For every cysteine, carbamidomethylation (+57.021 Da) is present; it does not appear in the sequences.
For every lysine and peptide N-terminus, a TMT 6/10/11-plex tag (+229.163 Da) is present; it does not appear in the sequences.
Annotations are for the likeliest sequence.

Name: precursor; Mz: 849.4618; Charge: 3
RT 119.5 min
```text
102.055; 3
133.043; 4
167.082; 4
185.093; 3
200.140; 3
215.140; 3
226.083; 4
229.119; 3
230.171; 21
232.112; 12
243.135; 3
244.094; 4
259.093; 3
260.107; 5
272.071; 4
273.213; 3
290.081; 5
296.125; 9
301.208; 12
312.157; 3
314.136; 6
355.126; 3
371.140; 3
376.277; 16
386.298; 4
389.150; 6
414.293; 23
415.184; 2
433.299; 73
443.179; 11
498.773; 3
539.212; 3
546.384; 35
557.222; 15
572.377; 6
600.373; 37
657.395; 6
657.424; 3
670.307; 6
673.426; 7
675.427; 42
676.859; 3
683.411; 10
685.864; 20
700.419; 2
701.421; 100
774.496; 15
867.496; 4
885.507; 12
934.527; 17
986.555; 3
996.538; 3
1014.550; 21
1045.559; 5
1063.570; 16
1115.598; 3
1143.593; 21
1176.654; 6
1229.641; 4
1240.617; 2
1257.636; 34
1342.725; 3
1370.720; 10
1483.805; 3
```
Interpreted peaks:
| m/z | ion |
|---|---|
| 102.055 | immonium E |
| 133.043 | immonium C(cam) |
| 167.082 | internal PS-H2O |
| 185.093 | internal PS |
| 215.140 | internal LE-CO |
| 226.083 | internal EN-H2O |
| 229.119 | internal VE |
| 230.171 | tag ion |
| 232.112 | internal CV-CO |
| 243.135 | internal LE |
| 244.094 | internal EN |
| 259.093 | internal EE |
| 260.107 | internal CV |
| 272.071 | internal EC-H2O |
| 273.213 | a1+ |
| 290.081 | internal EC |
| 296.125 | internal PSE-H2O |
| 301.208 | b1+ |
| 314.136 | internal PSE |
| 371.140 | internal ECV-H2O |
| 376.277 | y1+ |
| 386.298 | a2+ |
| 389.150 | internal ECV |
| 414.293 | b2+ |
| 415.184 | internal TPSE |
| 433.299 | y2+ |
| 443.179 | internal PSEE |
| 546.384 | y3+ |
| 557.222 | internal PSEEN |
| 572.377 | a3+ |
| 600.373 | b3+ |
| 670.307 | internal PSEENL |
| 673.426 | a4+ |
| 675.427 | y4+ |
| 683.411 | b4-H2O+ |
| 701.421 | b4+ |
| 774.496 | y5+ |
| 867.496 | b6-H2O+ |
| 885.507 | b6+ |
| 934.527 | y6+ |
| 986.555 | a7+ |
| 996.538 | b7-H2O+ |
| 1014.550 | b7+ |
| 1045.559 | y7-H2O+ |
| 1063.570 | y7+ |
| 1115.598 | a8+ |
| 1143.593 | b8+ |
| 1176.654 | y8+ |
| 1229.641 | a9+ |
| 1240.617 | b9-NH3+ |
| 1257.636 | b9+ |
| 1342.725 | a10+ |
| 1370.720 | b10+ |
| 1483.805 | b11+ |
Possible peptides: {"ALWTPSEENLLECVELGK": 0.99}
Theoretical neutral mass: 2545.3504 Da
Explained intensity: 93%
Protein: Beta-lactamase domain protein (Dhaf_1187, B8G130)
Protein positions: 372-389
Protein's organism: Desulfitobacterium hafniense
Stretches of unproven order: P5-S6

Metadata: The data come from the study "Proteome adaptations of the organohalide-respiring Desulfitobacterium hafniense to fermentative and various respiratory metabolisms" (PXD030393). Biological source: Desulfitobacterium hafniense DCB-2. Sample details: strain: DCB-2; material: cells; extract: OFF-Gel peptide fraction; fraction: 01. Enzymatic digestion was performed using trypsin. Precursors were fragmented using HCD; instrument: Orbitrap Fusion Lumos.